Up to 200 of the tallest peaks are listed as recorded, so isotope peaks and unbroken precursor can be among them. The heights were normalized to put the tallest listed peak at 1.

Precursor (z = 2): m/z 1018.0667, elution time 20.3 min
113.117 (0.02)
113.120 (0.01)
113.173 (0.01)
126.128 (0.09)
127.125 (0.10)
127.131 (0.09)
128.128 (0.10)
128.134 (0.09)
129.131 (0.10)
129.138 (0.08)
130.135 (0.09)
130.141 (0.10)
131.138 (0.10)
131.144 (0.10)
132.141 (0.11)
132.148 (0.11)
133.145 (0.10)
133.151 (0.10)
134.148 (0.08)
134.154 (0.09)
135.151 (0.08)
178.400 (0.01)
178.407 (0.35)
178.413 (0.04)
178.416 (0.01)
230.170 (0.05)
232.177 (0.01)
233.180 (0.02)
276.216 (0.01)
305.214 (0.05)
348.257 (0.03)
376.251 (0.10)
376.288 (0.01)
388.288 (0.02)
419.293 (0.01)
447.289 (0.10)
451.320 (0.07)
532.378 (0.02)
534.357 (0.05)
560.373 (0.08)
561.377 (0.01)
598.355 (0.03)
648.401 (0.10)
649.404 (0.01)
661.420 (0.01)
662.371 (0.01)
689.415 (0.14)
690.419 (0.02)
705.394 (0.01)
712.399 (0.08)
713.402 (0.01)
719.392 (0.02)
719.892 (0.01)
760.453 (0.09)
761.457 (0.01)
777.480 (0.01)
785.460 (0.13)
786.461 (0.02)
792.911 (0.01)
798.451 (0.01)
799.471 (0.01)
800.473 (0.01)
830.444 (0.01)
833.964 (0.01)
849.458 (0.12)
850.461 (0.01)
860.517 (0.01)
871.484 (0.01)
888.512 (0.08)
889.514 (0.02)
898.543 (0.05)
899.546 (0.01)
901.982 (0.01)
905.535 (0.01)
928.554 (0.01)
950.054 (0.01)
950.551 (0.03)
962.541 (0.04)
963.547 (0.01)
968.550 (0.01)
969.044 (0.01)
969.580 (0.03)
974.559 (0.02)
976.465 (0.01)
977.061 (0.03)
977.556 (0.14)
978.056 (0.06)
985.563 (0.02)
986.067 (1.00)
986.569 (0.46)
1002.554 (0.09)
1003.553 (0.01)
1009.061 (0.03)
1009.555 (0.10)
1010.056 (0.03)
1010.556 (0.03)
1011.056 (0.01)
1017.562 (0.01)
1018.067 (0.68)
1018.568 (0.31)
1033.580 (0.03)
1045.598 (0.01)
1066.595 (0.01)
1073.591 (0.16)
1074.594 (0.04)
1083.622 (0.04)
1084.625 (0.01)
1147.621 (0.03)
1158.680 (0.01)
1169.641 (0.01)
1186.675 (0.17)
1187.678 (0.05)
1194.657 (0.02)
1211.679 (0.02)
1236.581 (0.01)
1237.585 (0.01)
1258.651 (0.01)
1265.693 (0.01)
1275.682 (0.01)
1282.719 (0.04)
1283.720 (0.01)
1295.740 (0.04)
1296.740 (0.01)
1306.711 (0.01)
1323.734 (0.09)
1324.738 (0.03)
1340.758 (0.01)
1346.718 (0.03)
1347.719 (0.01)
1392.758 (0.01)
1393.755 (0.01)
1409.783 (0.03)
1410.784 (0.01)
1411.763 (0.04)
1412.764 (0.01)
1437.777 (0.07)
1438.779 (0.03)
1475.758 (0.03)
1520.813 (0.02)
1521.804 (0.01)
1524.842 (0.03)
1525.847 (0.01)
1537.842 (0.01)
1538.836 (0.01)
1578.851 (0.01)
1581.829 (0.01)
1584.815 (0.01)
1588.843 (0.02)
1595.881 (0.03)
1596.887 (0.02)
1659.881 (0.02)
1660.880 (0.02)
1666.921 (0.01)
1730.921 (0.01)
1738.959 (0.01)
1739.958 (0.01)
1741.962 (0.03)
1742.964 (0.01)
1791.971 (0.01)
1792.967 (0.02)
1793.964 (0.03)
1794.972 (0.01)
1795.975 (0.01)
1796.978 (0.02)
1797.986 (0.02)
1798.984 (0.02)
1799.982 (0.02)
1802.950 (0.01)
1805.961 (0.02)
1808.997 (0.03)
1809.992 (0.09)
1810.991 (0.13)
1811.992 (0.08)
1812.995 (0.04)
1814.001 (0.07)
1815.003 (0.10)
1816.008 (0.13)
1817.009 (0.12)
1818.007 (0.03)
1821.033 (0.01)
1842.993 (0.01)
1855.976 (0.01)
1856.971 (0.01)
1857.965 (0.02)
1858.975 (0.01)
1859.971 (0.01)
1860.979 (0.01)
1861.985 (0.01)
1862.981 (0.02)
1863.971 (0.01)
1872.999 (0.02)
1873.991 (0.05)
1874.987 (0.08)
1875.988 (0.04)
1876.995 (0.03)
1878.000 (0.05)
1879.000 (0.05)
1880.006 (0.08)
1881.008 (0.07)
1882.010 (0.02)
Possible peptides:
  [TMTpro]-AALEAQNALHNM[Oxidation]K[TMTpro] | high
Modified residues: a TMTpro tag on the N-terminus, oxidation on M12 and a TMTpro tag on K13
Formula: C75[13C]14H149N21[15N]4O26S
Calculated mass: 2034.1177 Da
Precursor error: +0.5 ppm
Matched intensity: 73%
Backbone bonds with an ion: 12 of 12
Protein: CUGBP Elav-like family member 1 (CELF1, Q92879)
Residues: 71-83
Protein's organism: Homo sapiens
Explained peaks: 126.128 [tag reporter], 127.125 [tag reporter], 127.131 [tag reporter], 128.128 [tag reporter], 128.134 [tag reporter], 129.131 [tag reporter], 129.138 [tag reporter], 130.135 [tag reporter], 130.141 [tag reporter], 131.138 [tag reporter], 131.144 [tag reporter], 132.141 [tag reporter], 132.148 [tag reporter], 133.145 [tag reporter], 133.151 [tag reporter], 134.148 [tag reporter], 134.154 [tag reporter], 135.151 [tag reporter], 305.214 [cleaved tag], 348.257 [a1], 376.251 [b1], 419.293 [a2], 447.289 [b2], 451.320 [y1], 532.378 [a3], 534.357 [y2-CH4SO], 560.373 [b3], 561.377 [b3 iso1], 598.355 [y2], 648.401 [y3-CH4SO], 649.404 [y3-CH4SO iso1], 661.420 [a4], 662.371 [b10++], 689.415 [b4], 690.419 [b4 iso1], 712.399 [y3], 713.402 [y3 iso1], 719.392 [b11++], 719.892 [b11++ iso1], 760.453 [b5], 761.457 [b5 iso1], 785.460 [y4-CH4SO], 786.461 [y4-CH4SO iso1], 792.911 [b12++], 798.451 [y12-CH4SO++], 830.444 [y12++], 849.458 [y4], 850.461 [y4 iso1], 860.517 [a6], 871.484 [b6-NH3], 888.512 [b6], 889.514 [b6 iso1], 898.543 [y5-CH4SO], 899.546 [y5-CH4SO iso1], 962.541 [y5], 963.547 [y5 iso1], 969.580 [y6-CH4SO], 974.559 [a7], 986.067 [precursor-CH4SO++], 986.569 [precursor-CH4SO++ iso1], 1002.554 [b7], 1003.553 [b7 iso1], 1009.061 [precursor-H2O++], 1009.555 [precursor-NH3++], 1010.056 [precursor-NH3++ iso1], 1010.556 [precursor-NH3++ iso2], 1011.056 [precursor-NH3++ iso3], 1018.067 [precursor++], 1018.568 [precursor++ iso1], 1033.580 [y6], 1045.598 [a8], 1073.591 [b8], 1074.594 [b8 iso1], 1083.622 [y7-CH4SO], 1084.625 [y7-CH4SO iso1], 1147.621 [y7], 1158.680 [a9], 1169.641 [b9-NH3], 1186.675 [b9], 1187.678 [b9 iso1], 1211.679 [y8-CH4SO], 1258.651 [y8-NH3], 1275.682 [y8], 1282.719 [y9-CH4SO], 1283.720 [y9-CH4SO iso1], 1295.740 [a10], 1296.740 [a10 iso1], 1306.711 [b10-NH3], 1323.734 [b10], 1324.738 [b10 iso1], 1346.718 [y9], 1347.719 [y9 iso1], 1409.783 [a11], 1410.784 [a11 iso1], 1411.763 [y10-CH4SO], 1412.764 [y10-CH4SO iso1], 1437.777 [b11], 1438.779 [b11 iso1], 1475.758 [y10], 1520.813 [b12-CH4SO], 1521.804 [b12-CH4SO iso1], 1524.842 [y11-CH4SO], 1525.847 [y11-CH4SO iso1], 1584.815 [b12], 1588.843 [y11], 1595.881 [y12-CH4SO], 1596.887 [y12-CH4SO iso1], 1659.881 [y12], 1660.880 [y12 iso1]

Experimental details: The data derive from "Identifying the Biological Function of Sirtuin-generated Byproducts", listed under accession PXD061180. The biological source of the sample is Homo sapiens. Sample conditions: strain: HCT116; material: cell lysate; extract: soluble fraction after 48-58 °C heat gradient; multiplexed treatments: water control, O-acetyl-ADP-ribose, ADP-ribose, nicotinamide, NAD, AMP (1 mM each). Peptides were generated by digestion with trypsin. Mass spectrometer: Orbitrap Fusion Lumos. Fragmentation method: HCD.